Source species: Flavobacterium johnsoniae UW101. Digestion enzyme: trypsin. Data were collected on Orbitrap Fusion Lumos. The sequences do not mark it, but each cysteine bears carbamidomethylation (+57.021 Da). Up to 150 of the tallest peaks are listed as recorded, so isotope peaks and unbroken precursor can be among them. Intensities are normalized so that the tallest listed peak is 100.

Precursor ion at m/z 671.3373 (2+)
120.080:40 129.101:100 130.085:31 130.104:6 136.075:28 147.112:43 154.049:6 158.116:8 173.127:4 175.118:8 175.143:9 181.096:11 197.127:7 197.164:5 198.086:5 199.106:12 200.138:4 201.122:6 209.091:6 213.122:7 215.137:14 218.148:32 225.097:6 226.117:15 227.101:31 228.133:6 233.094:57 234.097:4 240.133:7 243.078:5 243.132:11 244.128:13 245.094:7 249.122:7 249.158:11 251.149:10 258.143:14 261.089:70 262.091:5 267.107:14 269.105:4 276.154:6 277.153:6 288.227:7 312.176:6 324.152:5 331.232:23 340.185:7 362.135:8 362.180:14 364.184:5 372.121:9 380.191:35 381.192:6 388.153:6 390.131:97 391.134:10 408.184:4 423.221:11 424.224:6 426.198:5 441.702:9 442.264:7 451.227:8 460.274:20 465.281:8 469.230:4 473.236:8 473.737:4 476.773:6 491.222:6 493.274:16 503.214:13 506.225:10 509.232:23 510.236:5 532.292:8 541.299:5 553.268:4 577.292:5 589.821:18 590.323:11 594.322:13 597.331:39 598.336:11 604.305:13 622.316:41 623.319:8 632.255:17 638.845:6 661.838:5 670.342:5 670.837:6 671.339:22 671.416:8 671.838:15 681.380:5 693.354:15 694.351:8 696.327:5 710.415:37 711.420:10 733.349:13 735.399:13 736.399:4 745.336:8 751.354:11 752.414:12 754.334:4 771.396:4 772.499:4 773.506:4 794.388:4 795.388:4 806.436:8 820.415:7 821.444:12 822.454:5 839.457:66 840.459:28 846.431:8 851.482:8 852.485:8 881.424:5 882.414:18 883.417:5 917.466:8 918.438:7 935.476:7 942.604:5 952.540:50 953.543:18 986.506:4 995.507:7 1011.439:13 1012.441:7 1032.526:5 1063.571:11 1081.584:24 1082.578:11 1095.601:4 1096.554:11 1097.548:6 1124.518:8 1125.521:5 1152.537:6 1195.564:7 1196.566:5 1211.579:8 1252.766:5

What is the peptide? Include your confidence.
M[+15.9949]P[+15.9949]EIELHELAK
How sure: 90%

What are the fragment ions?
129.101 y1-H2O; 130.085 y1-NH3; 130.104 y1-H2O 13C; 147.112 y1; 200.138 y2-H2O; 201.122 y2-NH3; 215.137 internal-EI-CO; 218.148 y2; 233.094 a2; 234.097 a2 13C; 243.078 b2-H2O; 243.132 internal-EI; 251.149 internal-LH; 261.089 b2; 262.091 b2 13C; 267.107 internal-HE; 331.232 y3; 362.135 a3; 362.180 internal-ELH-H2O; 372.121 b3-H2O; 380.191 internal-ELH; 381.192 internal-ELH 13C; 390.131 b3; 391.134 b3 13C; 441.702 b7++; 442.264 y4-H2O; 451.227 internal-HELA; 460.274 y4; 476.773 y8++; 493.274 internal-IELH; 503.214 b4; 506.225 b8++; 509.232 internal-ELHE; 510.236 internal-ELHE 13C; 532.292 y9-H2O++; 541.299 y9++; 597.331 y5; 598.336 y5 13C; 632.255 b5; 671.339 precursor++; 671.838 precursor++ 13C; 710.415 y6; 711.420 y6 13C; 745.336 b6; 821.444 y7-H2O; 822.454 y7-H2O 13C; 839.457 y7; 840.459 y7 13C; 952.540 y8; 953.543 y8 13C; 1011.439 b8; 1012.441 b8 13C; 1063.571 y9-H2O; 1081.584 y9; 1082.578 y9 13C; 1124.518 b9; 1125.521 b9 13C; 1195.564 b10; 1196.566 b10 13C

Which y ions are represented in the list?
y1, y2, y3, y4, y5, y6, y7, y8 and y9.

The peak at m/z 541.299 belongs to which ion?
mz=541.299; ion=y9++; description=the last 9 residues (EIELHELAK), charge 2+

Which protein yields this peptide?
VIT family protein (Fjoh_4471, A5FBE1), residues 89 to 99.

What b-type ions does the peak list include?
b2, b3, b4, b5, b6, b7, b8, b9 and b10.